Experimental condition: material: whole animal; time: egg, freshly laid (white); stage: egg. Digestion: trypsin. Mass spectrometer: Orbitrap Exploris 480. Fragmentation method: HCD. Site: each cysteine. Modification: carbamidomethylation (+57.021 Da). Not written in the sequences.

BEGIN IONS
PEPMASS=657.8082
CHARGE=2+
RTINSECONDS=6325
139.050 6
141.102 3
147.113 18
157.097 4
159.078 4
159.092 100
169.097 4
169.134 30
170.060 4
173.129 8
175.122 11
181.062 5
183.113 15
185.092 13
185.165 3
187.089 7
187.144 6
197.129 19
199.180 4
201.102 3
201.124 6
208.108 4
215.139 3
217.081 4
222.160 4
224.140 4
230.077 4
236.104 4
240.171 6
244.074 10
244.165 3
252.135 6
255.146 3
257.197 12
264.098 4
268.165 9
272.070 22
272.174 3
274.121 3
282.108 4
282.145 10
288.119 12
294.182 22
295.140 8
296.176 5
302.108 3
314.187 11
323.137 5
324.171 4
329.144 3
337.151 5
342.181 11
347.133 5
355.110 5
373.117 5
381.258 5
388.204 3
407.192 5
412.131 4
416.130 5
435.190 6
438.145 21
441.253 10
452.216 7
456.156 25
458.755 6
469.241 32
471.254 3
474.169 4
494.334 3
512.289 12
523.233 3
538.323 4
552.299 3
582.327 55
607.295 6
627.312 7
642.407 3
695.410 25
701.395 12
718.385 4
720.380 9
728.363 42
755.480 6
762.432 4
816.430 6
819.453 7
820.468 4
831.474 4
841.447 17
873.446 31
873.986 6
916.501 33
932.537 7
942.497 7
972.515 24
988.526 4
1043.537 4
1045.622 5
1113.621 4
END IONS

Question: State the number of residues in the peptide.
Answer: The peptide has 11 residues.

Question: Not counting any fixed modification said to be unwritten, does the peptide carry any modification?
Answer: Yep: cyclisation to pyroglutamate on the N-terminus.

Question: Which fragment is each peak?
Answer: y1 (147.11), a2 (244.07), b2 (272.07), internal-TDA (288.12), y2 (294.18), b3-18 (355.11), b3 (373.12), internal-TDAF (435.19), y3 (441.25), b4-18 (456.16), b4 (474.17), y4 (512.29), y5 (627.31), y6 (728.36), y7 (841.45), y8 (942.50), y9 (1043.54)

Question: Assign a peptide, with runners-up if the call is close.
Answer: (pyro)-QCTTITDAFFK (prob. 99%)